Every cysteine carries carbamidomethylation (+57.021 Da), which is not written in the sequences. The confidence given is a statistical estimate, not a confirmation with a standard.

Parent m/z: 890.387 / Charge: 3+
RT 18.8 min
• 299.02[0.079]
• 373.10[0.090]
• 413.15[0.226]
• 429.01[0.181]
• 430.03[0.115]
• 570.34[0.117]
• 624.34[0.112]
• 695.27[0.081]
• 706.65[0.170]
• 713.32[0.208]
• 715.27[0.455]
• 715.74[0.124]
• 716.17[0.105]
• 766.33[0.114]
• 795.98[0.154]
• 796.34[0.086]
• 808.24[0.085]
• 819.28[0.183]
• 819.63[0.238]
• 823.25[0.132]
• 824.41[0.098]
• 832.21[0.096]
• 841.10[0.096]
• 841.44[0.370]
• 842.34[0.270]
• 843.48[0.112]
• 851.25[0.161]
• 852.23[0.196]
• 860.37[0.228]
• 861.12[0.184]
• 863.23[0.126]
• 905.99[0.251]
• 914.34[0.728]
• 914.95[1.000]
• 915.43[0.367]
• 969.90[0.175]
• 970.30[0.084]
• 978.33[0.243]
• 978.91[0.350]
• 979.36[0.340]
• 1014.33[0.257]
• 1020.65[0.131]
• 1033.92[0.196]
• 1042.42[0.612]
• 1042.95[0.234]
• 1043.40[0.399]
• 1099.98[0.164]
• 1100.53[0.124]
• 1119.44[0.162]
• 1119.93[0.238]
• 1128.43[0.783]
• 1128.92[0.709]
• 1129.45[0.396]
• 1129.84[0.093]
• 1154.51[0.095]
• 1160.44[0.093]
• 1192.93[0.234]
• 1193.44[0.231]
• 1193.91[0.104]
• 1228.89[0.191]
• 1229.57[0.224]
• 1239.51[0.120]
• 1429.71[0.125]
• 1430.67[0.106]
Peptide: TASNIIDVSAADSQGMEQ(deam)HEYMDR
Conf.: doubtful
Next best: NASPEDVEYYNCQQELTDDLHK as its M+1 isotope (doubtful)
More than one sequence is compatible with the scan.
Observed mass: 2668.139 Da
Interpreted peaks under the best match: 695.27: y5-H2O; 713.32: y5; 715.27: b7; 715.74: b15^2; 796.34: b8-H2O; 832.21: y6-H2O; 978.91: b19^2; 979.36: y7; 1239.51: y9

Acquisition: organism=Mus musculus. The study compares retinal proteomes of two mouse models of type 1 diabetic retinopathy, the genetic Ins2 Akita model and streptozotocin-induced diabetes, each against age-matched wild-type controls about 16 weeks after diabetes onset. Sample details: material: retina. Peptides were generated by digestion with trypsin. Instrument: Orbitrap Eclipse (fragmentation by CID). Fragment masses are of low resolution, good to about 0.5 m/z.